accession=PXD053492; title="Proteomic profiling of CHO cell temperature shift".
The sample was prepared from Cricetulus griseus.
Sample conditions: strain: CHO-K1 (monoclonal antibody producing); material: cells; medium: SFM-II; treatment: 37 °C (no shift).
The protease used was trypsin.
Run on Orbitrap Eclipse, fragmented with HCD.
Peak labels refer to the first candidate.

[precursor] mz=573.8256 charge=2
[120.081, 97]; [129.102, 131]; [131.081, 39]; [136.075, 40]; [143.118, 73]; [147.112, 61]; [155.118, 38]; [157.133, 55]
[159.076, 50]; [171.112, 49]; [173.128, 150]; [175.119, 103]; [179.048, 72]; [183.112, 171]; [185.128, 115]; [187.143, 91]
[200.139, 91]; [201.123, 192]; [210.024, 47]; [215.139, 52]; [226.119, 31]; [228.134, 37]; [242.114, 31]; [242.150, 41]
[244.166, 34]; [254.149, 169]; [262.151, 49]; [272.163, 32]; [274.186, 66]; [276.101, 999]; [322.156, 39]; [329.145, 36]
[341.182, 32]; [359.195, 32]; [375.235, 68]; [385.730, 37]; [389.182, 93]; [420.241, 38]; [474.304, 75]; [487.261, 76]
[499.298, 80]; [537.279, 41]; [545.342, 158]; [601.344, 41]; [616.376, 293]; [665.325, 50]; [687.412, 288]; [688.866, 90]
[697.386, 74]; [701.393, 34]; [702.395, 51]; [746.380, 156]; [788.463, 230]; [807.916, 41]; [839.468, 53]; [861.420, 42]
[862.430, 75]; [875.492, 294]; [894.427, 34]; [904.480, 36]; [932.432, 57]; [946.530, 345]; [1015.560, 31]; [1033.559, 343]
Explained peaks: 131.08 is int SA-CO | 143.12 is int AV-CO | 159.08 is int SA | 171.11 is int AV | 173.13 is a2 | 175.12 is y1 | 183.11 is b2-H2O | 201.12 is b2 | 242.15 is int AAV | 244.17 is a3 | 254.15 is b3-H2O | 262.15 is y2 | 272.16 is b3 | 341.18 is b4-H2O | 359.20 is b4 | 375.24 is y3 | 385.73 is y8-H2O++ | 474.30 is y4 | 545.34 is y5 | 616.38 is y6 | 687.41 is y7 | 788.46 is y8 | 875.49 is y9 | 946.53 is y10 | 1015.56 is y11-H2O | 1033.56 is y11
Suggested sequence: ISASTAAAVLSR (confidence 99%)
Chemical formula: C48H87N15O17
Monoisotopic mass: 1145.6404 Da
Error: -3.3 ppm
Share of listed intensity explained: 51%
Backbone bonds with an ion: 11 of 11